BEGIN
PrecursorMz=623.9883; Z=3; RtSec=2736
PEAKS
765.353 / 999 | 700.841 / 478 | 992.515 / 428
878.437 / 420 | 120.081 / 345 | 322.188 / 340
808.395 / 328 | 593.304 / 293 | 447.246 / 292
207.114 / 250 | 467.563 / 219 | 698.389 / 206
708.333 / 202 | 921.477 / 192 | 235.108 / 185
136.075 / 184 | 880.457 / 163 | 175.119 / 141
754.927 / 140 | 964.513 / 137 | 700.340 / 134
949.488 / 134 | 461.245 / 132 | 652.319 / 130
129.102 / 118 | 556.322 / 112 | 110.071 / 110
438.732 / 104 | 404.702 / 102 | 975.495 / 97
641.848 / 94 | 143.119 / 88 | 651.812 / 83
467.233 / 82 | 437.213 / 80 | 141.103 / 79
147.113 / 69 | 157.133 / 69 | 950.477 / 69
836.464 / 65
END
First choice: LSQHLDNLAIGDGVDFR
Conf.: 0.99
PTMs: none
Precursor error: +2.7 ppm
Explained intensity: 53%
Bond coverage: 9 of 16
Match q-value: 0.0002
Measured neutral mass: 1868.943 Da
Assignments:
y1	175.119
y2	322.188
y3	437.213
y5	593.304
y6	708.333
y7	765.353
y8	878.437
b7	808.395
b7++	404.702
b8	921.477
b8++	461.245
b9	992.515
b9-NH3	975.495
immonium H	110.071
immonium F	120.081

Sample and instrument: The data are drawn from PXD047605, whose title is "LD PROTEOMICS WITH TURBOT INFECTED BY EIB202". The specimen is from Scophthalmus maximus. The sample: material: liver lipid droplets; time: 48 hours post-injection; treatment: PBS injection (control). The peptides result from digestion with trypsin. Spectra from Q Exactive HF, fragmentation method HCD.